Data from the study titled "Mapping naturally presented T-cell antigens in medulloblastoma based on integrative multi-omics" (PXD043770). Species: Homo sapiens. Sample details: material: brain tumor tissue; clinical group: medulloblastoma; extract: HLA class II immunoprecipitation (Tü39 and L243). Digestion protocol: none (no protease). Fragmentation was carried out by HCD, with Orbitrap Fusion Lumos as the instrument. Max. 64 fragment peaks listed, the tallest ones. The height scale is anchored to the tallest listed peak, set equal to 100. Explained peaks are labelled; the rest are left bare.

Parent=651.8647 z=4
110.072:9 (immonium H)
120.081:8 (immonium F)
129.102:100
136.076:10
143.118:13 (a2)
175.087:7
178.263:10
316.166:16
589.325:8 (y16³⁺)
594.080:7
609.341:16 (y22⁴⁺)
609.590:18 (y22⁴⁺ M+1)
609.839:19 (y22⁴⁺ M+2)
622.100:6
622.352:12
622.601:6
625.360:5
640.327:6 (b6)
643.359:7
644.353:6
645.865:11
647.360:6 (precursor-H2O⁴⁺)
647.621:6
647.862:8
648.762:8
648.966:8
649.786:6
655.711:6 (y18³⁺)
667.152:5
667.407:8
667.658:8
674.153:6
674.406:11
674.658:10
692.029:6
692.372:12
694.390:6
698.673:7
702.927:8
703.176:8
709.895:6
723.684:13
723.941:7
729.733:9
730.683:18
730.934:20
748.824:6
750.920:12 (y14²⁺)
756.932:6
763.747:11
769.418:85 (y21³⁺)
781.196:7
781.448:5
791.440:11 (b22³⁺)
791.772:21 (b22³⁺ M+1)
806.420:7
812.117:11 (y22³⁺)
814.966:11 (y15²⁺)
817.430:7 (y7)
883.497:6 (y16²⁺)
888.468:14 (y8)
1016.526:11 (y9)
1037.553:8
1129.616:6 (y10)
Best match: GIKPEDKAHKAATKIQASFRGHIT
Match probability: 90%
Alternatives: none close
Molecular formula: C115H190N36O33
Theoretical neutral mass: 2603.4296 Da
Error: +0.0 ppm
Bond coverage: 11 of 23
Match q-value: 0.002
Source protein: Neuromodulin (GAP43, P17677)
Stretches of unproven order: G1-I2, P4-D6, K7-A8, A11-K14, S18-H22, I23-T24